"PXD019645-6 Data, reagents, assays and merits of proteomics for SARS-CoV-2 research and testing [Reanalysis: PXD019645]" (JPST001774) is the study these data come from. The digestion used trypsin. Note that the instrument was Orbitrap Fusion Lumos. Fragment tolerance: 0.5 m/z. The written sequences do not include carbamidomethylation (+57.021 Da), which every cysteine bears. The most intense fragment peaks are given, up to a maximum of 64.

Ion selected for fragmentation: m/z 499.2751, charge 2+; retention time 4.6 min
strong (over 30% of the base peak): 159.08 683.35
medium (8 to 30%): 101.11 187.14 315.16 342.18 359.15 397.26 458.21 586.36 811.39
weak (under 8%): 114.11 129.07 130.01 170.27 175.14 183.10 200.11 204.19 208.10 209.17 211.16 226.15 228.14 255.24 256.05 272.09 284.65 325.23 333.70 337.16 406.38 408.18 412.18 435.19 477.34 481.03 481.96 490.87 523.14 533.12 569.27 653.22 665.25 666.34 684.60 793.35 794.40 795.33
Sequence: SVQPQVSPR
Estimated confidence: very high, 99%
PTMs: none; Formula: C42H72N14O14; Theoretical neutral mass: 996.5352 Da; Precursor error: +0.4 ppm; Matched intensity: 79%; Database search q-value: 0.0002; Precursor neutral mass: 996.536 Da; Order taken from the database: S1-V2
Assignments:
683.35,y6
159.08,a2
397.26,y7-H2O++
811.39,y7
187.14,b2
342.18,y3-NH3 or y6++
359.15,y3
458.21,y4
315.16,b3
586.36,y5
794.40,y7-NH3
272.09,y2
255.24,y2-NH3
569.27,y5-NH3
412.18,b4
175.14,y1
666.34,y6-NH3
793.35,y7-H2O
795.33,y7-NH3 iso1